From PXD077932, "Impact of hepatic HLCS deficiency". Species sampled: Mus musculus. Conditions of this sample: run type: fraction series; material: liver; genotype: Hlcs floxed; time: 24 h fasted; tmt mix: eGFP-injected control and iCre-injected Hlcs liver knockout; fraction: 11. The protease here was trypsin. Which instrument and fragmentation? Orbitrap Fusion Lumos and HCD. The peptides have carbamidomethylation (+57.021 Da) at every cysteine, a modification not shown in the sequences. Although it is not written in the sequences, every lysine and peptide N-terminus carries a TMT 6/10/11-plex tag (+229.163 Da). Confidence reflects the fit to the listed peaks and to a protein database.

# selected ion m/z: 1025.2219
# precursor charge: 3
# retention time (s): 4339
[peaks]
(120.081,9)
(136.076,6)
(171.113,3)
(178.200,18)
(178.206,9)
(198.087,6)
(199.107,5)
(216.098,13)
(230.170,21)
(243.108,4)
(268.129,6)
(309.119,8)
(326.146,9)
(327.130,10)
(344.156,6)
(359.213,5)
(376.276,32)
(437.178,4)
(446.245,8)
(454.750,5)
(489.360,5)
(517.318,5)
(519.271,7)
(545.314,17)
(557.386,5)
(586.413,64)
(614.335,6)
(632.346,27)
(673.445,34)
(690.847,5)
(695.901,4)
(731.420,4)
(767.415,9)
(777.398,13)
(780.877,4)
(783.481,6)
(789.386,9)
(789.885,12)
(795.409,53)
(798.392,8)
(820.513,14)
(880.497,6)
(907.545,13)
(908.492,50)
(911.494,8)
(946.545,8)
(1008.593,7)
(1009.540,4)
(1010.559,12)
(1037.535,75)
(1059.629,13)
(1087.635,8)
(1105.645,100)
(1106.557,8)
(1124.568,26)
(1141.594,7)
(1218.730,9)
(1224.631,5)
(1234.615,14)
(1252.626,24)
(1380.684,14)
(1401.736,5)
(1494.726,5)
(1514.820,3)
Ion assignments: y1 376.276 | y2 489.360 | y3 586.413 | y4 673.445 | y5 820.513 | y6 907.545 | y7 1008.593 | y8 1105.645 | y9 1218.730 | b1 359.213 | b2 446.245 | b3 545.314 | b4 632.346 | b5 795.409 | b6 908.492 | b7 1037.535 | b8 1124.568 | b9 1252.626 | b10 1380.684 | b11 1494.726 | y8-H2O 1087.635 | y16-NH3^2 1010.559 | b4-H2O 614.335 | b5-H2O 777.398 | b8-H2O 1106.557 | b9-H2O 1234.615 | a3 517.318 | a5 767.415 | a6 880.497 | a7 1009.540 | a9 1224.631 | PT-CO internal 171.113 | SQ-H2O internal 198.087 | PT internal 199.107 | SQ internal 216.098 | QN internal 243.108 | SQQ-H2O internal 326.146 | SQQ internal 344.156 | Imm-F 120.081 | Imm-Y 136.076 | intact tag 230.170
Leading candidate: ESVSYLESQQNTFLIPTSFSPLK
P(correct): 0.99
Modified residues: only the fixed ones
Mass error: +0.4 ppm
Bonds covered: 20 of 22
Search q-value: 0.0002
From protein: Protein NipSnap homolog 3B (Nipsnap3b, Q9CQE1)
Position in protein: 225-247
Taxon: Mus musculus
Order not shown by the fragments: T12-L14
Further peaks fit a co-eluting peptide: LTLPEYLPPHAVIYIDVPVPEVQSR [z=3] - b3 557.386 | b5 783.481 | y8 911.494 | b6 946.545 | b7 1059.629 | y12 1401.736 | y13 1514.820